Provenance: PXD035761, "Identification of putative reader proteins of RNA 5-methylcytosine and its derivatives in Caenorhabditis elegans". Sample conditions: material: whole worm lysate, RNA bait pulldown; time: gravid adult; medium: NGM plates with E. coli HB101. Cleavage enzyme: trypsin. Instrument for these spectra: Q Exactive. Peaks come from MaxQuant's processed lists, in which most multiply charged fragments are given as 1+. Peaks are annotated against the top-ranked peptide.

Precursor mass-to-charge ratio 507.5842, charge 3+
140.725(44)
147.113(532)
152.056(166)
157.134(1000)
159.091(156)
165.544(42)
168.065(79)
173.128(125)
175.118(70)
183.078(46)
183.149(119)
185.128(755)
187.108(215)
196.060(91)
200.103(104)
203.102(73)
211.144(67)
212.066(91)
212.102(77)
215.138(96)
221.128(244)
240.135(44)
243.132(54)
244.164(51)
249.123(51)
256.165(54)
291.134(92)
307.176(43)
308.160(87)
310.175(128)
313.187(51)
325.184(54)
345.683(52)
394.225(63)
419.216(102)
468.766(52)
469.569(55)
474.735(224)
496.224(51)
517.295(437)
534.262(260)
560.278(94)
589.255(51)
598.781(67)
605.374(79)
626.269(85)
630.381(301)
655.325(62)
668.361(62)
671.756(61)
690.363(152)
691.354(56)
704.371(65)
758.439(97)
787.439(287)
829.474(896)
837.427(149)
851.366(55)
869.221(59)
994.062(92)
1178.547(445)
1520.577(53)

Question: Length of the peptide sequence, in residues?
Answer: It has 13 residues.

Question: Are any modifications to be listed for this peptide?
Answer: No reportable modification.

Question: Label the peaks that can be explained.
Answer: 147.11: y1 +K | 310.18: y2 +Y | 690.36: y6 | 345.68: y6 2+ | 837.43: y7 +F | 419.22: y7 2+ | 534.26: y9 2+ +TE | 598.78: y10 2+ +E | 655.33: y11 2+ +L | 469.57: y12 3+ +P | 212.10: b2 +NP | 325.18: b3 +L | 474.74: y8-H2O 2+ | 1178.55: y10-H2O | 307.18: b3-H2O | 308.16: b3-NH3

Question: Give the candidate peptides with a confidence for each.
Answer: NPLETEFGHSVYK (99%)